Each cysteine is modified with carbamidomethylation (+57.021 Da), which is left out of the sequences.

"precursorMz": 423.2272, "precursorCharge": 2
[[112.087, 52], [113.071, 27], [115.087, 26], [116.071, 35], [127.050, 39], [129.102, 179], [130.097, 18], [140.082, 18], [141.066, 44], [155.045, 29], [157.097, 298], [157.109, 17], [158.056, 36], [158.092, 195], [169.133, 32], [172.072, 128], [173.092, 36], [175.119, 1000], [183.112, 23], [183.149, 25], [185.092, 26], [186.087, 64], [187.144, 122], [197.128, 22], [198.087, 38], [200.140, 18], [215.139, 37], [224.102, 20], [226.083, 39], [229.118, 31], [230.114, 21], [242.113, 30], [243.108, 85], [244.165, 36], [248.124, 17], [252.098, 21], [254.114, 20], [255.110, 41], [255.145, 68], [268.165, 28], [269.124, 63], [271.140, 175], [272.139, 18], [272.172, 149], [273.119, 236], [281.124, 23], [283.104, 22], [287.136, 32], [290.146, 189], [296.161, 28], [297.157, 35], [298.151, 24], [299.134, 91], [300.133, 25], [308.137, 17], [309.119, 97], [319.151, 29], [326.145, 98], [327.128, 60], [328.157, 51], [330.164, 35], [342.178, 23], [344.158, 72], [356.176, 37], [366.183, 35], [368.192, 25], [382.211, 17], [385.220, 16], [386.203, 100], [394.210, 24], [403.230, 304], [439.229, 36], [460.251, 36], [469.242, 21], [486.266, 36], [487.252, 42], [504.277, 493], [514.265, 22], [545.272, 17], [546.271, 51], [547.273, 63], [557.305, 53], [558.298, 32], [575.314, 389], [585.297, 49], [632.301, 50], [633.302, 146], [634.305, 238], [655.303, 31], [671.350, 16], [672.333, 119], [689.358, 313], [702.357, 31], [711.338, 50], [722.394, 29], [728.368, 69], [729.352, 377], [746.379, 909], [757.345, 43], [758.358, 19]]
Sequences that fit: {"VGNATIDR": 0.99}
Calculated mass: 844.4403 Da | Error: -0.5 ppm | Explained intensity: 71% | Bond coverage: 7 of 7 | Measured neutral mass: 844.440 Da | Order not fixed by the main ion series: none
Marked peaks: 175.119 -> y1 | 746.379 -> y7 | 504.277 -> y4 | 575.314 -> y5 | 729.352 -> y7-NH3 | 689.358 -> y6 | 403.230 -> y3 | 157.097 -> b2 | 273.119 -> y2-NH3 | 158.092 -> y1-NH3 | 290.146 -> y2 | 129.102 -> a2 | 271.140 -> b3 | 172.072 -> internal GN | 187.144 -> internal TI-CO | 672.333 -> y6-NH3 | 386.203 -> y3-NH3 | 243.108 -> internal GNA | 344.158 -> internal GNAT | 728.368 -> y7-H2O | 186.087 -> internal NA | 269.124 -> internal NAT-H2O | 557.305 -> y5-H2O | 112.087 -> immonium R-NH3 | 487.252 -> y4-NH3 | 215.139 -> internal TI | 173.092 -> internal AT | 486.266 -> y4-H2O | 330.164 -> internal TID | 287.136 -> internal NAT | 229.118 -> internal ID | 342.178 -> b4 | 197.128 -> internal TI-H2O | 254.114 -> b3-NH3 | 157.109 -> y1-H2O | 385.220 -> y3-H2O | 671.350 -> y6-H2O

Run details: Conditions of this sample: run type: standard. Peptide fragmentation: HCD. These are synthetic peptides, not a digest.